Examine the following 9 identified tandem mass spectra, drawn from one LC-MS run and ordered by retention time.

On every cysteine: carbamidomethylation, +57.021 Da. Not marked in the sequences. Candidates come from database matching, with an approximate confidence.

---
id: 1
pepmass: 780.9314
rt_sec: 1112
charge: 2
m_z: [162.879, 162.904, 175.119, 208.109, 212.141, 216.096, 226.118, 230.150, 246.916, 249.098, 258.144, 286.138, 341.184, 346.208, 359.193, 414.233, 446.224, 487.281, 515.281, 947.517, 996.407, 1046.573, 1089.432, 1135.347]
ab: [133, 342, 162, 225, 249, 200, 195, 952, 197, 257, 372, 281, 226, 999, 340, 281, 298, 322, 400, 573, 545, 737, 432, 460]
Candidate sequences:
#1 TKEGVVTSVNTVAQK (probable)
Elemental formula: C66H117N19O24; Intensity explained: 53%; Cleavages seen: 5 of 14; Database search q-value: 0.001; Residues whose order the peaks leave open: T1-K2, G4-V5, T7-V12, A13-K15
Interpreted peaks:
y3: 346.208
y9: 947.517
b2: 230.150
b3: 359.193
b5: 515.281
y2-NH3: 258.144
b2-H2O: 212.141
b3-H2O: 341.184
NT internal: 216.096
EGV internal: 286.138
KEGV internal: 414.233

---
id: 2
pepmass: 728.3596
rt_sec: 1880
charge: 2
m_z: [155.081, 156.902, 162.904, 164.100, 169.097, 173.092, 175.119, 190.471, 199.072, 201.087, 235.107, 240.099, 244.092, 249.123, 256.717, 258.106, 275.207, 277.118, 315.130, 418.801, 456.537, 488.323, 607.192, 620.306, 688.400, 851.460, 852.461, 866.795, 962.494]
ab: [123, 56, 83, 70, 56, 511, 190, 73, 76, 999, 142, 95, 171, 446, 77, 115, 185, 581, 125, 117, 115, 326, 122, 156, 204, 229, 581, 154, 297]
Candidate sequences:
#1 AEFEQYAENVKK (probable)
Elemental formula: C65H98N16O22; Intensity explained: 68%; Cleavages seen: 5 of 11; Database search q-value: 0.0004; Residues whose order the peaks leave open: A1-E2, F3-Q5, A7-E8, N9-V10
Interpreted peaks:
y2: 275.207
y4: 488.323
y6: 688.400
y7: 851.460
b2: 201.087
y8-NH3: 962.494
a2: 173.092
YA internal: 235.107
EQ-H2O internal: 240.099
EN internal: 244.092
EF-CO internal: 249.123
EQ internal: 258.106
EF internal: 277.118
AEN internal: 315.130

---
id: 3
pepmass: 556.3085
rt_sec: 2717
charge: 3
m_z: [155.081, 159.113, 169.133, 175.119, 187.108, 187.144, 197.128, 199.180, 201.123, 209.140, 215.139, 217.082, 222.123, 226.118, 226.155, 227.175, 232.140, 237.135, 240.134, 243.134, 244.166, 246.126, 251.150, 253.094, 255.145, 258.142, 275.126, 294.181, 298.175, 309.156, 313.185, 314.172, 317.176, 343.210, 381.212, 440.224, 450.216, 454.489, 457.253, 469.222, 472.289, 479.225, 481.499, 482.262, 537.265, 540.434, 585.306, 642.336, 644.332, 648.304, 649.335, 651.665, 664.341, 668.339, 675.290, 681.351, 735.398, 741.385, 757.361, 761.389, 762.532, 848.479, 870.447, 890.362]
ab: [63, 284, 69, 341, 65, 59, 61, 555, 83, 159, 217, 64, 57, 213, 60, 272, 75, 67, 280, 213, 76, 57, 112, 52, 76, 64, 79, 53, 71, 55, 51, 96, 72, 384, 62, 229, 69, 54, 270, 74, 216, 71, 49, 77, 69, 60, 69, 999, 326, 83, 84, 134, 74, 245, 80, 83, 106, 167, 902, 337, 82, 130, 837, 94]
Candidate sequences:
#1 IILEAEKIDGGAPQGR (secure)
Elemental formula: C72H123N21O24; Intensity explained: 50%; Cleavages seen: 9 of 15; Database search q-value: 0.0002; Residues whose order the peaks leave open: E4-K7, G11-A12, P13-Q14
Interpreted peaks:
y1: 175.119
y2: 232.140
y4: 457.253
y6: 585.306
y7: 642.336
y8: 757.361
y9: 870.447
y13^2+: 664.341
b2: 227.175
y4-NH3: 440.224
a2: 199.180
LE-CO internal: 215.139
PQ internal: 226.118
LE internal: 243.134
LEA internal: 314.172

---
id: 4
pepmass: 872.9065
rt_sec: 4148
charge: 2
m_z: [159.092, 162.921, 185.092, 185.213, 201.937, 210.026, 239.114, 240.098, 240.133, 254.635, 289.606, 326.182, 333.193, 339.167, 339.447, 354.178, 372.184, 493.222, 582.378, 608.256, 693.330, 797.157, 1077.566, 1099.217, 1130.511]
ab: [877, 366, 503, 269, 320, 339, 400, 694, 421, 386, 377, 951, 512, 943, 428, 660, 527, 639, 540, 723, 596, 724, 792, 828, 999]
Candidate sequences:
#1 KGADIMYSGTIDCWK (probable)
Elemental formula: C76H117N19O24S2; Intensity explained: 29%; Cleavages seen: 4 of 14; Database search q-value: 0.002; Residues whose order the peaks leave open: K1-D4, I5-I11, W14-K15
Interpreted peaks:
y2: 333.193
y3: 493.222
y4: 608.256
b4: 372.184
b3-NH3: 240.133
b4-H2O: 354.178
Imm-W: 159.092

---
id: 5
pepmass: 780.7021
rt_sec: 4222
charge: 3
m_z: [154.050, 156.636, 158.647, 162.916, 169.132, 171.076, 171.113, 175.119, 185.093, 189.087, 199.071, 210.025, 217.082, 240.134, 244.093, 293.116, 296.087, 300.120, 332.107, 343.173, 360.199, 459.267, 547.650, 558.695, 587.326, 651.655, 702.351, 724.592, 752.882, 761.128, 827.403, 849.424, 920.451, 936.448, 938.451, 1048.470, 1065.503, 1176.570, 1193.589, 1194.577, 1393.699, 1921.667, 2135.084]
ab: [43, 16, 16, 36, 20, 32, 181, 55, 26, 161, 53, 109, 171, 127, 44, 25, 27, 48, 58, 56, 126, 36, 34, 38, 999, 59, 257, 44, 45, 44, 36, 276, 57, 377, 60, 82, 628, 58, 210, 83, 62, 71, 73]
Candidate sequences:
#1 GLSEDTTDQSLKESFDGAVNAR (secure)
Elemental formula: C96H154N28O40; Intensity explained: 79%; Cleavages seen: 11 of 21; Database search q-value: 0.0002; Residues whose order the peaks leave open: G1-L2, S3-Q9, S10-L11, G17-A18, N20-A21
Interpreted peaks:
y1: 175.119
y3: 360.199
y4: 459.267
y6: 587.326
y7: 702.351
y8: 849.424
y9: 936.448
y10: 1065.503
y11: 1193.589
y13: 1393.699
b2: 171.113
y3-NH3: 343.173
y10-NH3: 1048.470
y11-NH3: 1176.570
b3-H2O: 240.134
SE-CO internal: 189.087
SE-H2O internal: 199.071
SE internal: 217.082
DQ internal: 244.093
SED internal: 332.107

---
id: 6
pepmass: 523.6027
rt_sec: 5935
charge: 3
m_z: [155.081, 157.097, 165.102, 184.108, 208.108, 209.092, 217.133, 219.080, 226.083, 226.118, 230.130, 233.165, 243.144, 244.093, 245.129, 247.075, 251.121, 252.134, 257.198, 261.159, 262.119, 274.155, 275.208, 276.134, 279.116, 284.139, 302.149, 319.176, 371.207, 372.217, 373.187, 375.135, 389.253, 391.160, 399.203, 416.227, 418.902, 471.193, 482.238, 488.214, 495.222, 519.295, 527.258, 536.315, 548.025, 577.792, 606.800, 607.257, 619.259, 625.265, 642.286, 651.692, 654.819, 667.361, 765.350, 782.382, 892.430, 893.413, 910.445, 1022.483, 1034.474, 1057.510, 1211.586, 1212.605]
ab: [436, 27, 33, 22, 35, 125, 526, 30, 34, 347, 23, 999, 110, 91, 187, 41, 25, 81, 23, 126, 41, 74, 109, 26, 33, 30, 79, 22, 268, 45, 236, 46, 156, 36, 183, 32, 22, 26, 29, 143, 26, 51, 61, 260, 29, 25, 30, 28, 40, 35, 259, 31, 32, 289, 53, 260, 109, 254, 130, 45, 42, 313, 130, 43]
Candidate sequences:
#1 FLPGPFQDMFNKK (secure)
Elemental formula: C75H109N17O18S; Intensity explained: 80%; Cleavages seen: 10 of 12; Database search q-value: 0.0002; Residues whose order the peaks leave open: F1-L2
Interpreted peaks:
y2: 275.208
y3: 389.253
y4: 536.315
y5: 667.361
y6: 782.382
y7: 910.445
y8: 1057.510
y9^2+: 577.792
y10: 1211.586
y11^2+: 654.819
b2: 261.159
y2-H2O: 257.198
y3-NH3: 372.217
y4-NH3: 519.295
y6-NH3: 765.350
y7-H2O: 892.430
y7-NH3: 893.413
a2: 233.165
PG internal: 155.081
PF-CO internal: 217.133
DM-CO internal: 219.080
NK internal: 243.144
QD internal: 244.093
PF internal: 245.129
DM internal: 247.075
MF-CO internal: 251.121
PGP internal: 252.134
FN internal: 262.119
FQ internal: 276.134
MF internal: 279.116
GPF internal: 302.149
PFQ internal: 373.187
QDM internal: 375.135
FQD internal: 391.160
PGPF internal: 399.203
PFQD internal: 488.214
PGPFQ internal: 527.258
PGPFQD internal: 642.286

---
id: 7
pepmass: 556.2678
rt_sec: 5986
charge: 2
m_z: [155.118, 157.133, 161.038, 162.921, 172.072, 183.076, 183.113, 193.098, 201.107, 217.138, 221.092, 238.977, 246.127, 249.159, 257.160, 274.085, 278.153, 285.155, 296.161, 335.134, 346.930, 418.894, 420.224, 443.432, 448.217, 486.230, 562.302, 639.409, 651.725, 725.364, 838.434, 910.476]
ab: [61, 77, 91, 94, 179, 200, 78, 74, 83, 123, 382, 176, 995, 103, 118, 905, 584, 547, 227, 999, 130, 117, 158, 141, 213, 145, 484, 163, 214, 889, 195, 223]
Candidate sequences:
#1 [Acetyl]-ACIYGNIMK (secure)
Elemental formula: C48H78N12O14S2; Intensity explained: 50%; Cleavages seen: 4 of 8; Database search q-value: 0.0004; Residues whose order the peaks leave open: A1-C2, G5-I7, M8-K9
Interpreted peaks:
y2: 278.153
y5: 562.302
y6: 725.364
b2: 274.085
GNI internal: 285.155
YGN internal: 335.134
IYGN internal: 448.217

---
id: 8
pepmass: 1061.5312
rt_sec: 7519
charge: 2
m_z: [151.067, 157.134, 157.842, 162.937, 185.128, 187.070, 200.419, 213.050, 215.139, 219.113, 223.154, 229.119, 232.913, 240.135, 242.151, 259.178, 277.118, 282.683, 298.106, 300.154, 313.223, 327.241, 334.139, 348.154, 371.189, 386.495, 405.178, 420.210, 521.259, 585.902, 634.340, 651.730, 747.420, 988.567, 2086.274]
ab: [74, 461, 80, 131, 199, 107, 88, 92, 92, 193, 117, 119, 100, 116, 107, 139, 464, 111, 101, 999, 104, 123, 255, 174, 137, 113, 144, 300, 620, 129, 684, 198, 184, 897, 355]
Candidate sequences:
#1 ALDAFEADSDVGAIIITGSEK (probable)
Elemental formula: C92H148N22O35; Intensity explained: 72%; Cleavages seen: 8 of 20; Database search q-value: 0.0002; Residues whose order the peaks leave open: A1-L2, F5-V11, G12-I14, G18-K21
Interpreted peaks:
y4: 420.210
y5: 521.259
y6: 634.340
y7: 747.420
y10: 988.567
b2: 185.128
b3: 300.154
b4: 371.189
a2: 157.134
DA internal: 187.070
IT internal: 215.139
AF internal: 219.113
LD internal: 229.119
GAI internal: 242.151
FE internal: 277.118
DAF internal: 334.139
AFE internal: 348.154

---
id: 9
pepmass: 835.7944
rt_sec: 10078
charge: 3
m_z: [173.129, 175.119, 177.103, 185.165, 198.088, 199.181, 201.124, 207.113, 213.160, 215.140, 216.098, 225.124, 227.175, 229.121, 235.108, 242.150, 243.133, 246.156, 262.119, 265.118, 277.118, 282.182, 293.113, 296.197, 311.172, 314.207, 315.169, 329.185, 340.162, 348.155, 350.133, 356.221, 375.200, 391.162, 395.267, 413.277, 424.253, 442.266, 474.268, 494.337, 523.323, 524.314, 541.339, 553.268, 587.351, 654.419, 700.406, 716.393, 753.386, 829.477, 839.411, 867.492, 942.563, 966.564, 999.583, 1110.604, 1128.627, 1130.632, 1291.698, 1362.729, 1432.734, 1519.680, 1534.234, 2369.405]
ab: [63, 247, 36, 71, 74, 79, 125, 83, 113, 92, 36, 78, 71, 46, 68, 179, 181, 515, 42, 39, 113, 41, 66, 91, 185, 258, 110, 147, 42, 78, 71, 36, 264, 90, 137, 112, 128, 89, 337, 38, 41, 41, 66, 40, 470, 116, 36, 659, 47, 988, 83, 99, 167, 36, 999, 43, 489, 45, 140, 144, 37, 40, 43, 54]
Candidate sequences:
#1 IQSLLVVGGFEAYEGILELVEAR (probable)
#2 IQSLVLVGGFEAYEGILELVEAR (outside chance)
The peaks leave doubt about the order of one residue pair.
Elemental formula: C115H185N27O35; Intensity explained: 88%; Cleavages seen: 16 of 22; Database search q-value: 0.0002; Residues whose order the peaks leave open: I1-Q2, L5-V6, V7-E11
Interpreted peaks for the leading candidate:
y1: 175.119
y2: 246.156
y3: 375.200
y4: 474.268
y5: 587.351
y6: 716.393
y7: 829.477
y8: 942.563
y9: 999.583
y10: 1128.627
y11: 1291.698
y12: 1362.729
b2: 242.150
b3: 329.185
b4: 442.266
b6: 654.419
b2-NH3: 225.124
b3-H2O: 311.172
b4-H2O: 424.253
SL-CO internal: 173.129
LV-CO internal: 185.165
QS-H2O internal: 198.088
LL-CO internal: 199.181
SL internal: 201.124
AY-CO internal: 207.113
LV internal: 213.160
LE-CO internal: 215.140
QS internal: 216.098
LL internal: 227.175
VE internal: 229.121
AY internal: 235.108
LE internal: 243.133
GGF internal: 262.119
YE-CO internal: 265.118
FE internal: 277.118
YE internal: 293.113
SLL-H2O internal: 296.197
SLL internal: 314.207
FEA internal: 348.155
YEG internal: 350.133
ILE internal: 356.221
GGFE internal: 391.162
SLLV internal: 413.277

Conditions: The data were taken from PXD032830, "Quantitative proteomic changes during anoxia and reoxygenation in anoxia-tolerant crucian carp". Experimental condition: organism: Carassius carassius. Digest: trypsin. The peptides were measured on Q Exactive.